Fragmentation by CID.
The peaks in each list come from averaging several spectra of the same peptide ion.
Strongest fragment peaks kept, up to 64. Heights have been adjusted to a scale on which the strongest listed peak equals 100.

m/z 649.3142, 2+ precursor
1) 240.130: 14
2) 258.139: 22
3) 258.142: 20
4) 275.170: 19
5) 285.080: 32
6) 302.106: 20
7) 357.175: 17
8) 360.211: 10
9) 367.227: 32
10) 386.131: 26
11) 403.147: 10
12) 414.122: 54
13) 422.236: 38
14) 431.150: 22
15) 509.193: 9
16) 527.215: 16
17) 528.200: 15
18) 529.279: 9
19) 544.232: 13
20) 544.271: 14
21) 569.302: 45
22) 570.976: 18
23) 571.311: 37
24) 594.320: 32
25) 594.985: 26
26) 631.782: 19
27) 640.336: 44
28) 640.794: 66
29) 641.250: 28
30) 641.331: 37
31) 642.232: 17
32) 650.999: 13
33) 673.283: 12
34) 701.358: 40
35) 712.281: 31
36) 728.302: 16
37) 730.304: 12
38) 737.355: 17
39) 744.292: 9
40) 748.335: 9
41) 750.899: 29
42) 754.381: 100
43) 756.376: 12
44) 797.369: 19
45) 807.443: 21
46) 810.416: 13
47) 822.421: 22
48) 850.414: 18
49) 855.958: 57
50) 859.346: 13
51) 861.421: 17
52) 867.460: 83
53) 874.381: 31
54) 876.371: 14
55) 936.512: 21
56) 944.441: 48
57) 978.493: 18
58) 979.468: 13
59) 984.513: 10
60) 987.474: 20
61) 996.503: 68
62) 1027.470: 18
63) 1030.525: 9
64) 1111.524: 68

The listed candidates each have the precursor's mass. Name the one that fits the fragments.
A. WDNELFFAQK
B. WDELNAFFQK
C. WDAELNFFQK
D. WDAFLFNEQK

B
Matched b and y fragment ions: 5 for A, 12 for B, 7 for C and 4 for D.

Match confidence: very high
Assigned peaks:
258.14 y2-NH3
275.17 y2
302.11 b2
357.18 ELN internal
422.24 y3
431.15 b3
544.23 b4
569.30 y4
640.34 y5
640.79 precursor-NH3++
641.25 b5-NH3
641.33 y5 13C
712.28 b6-NH3
737.36 y6-NH3
754.38 y6
859.35 b7-NH3
867.46 y7
876.37 b7
978.49 y8-H2O
979.47 y8-NH3
996.50 y8
1111.52 y9